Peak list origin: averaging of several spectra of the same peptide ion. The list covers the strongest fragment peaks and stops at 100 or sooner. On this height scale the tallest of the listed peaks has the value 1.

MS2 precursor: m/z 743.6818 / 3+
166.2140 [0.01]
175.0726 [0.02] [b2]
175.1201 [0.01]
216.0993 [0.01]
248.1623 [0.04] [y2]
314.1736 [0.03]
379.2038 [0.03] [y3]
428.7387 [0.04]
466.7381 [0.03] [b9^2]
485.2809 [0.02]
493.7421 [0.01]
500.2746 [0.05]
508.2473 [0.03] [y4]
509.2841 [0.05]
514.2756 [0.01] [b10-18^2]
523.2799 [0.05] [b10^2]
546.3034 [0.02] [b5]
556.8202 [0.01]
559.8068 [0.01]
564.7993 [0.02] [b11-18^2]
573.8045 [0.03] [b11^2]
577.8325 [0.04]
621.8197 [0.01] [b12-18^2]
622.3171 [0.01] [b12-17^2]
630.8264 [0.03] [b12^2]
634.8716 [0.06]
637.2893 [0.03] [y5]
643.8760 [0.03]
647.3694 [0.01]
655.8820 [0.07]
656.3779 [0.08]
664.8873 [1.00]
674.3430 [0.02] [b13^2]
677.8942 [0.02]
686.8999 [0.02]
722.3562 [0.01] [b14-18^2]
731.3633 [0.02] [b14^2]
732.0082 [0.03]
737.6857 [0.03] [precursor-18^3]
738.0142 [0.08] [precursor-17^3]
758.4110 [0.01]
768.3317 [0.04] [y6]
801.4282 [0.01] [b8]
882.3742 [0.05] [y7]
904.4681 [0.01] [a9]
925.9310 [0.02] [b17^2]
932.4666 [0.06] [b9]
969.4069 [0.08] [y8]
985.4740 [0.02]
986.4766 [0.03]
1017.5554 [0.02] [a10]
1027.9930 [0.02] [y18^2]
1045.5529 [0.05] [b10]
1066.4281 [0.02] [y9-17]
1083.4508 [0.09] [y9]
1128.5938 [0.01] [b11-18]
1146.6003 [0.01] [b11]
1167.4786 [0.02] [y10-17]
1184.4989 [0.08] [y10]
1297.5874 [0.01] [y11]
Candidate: SSSKRPTGMLTNSNMEEMTK
Confidence in the match: 0.99
PTMs: none
Chemical formula: C88H153N27O34S3
Backbone bonds with an ion: 13 of 19
Organism: Escherichia coli

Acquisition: This sample is of Escherichia coli origin. Peptide fragmentation: HCD.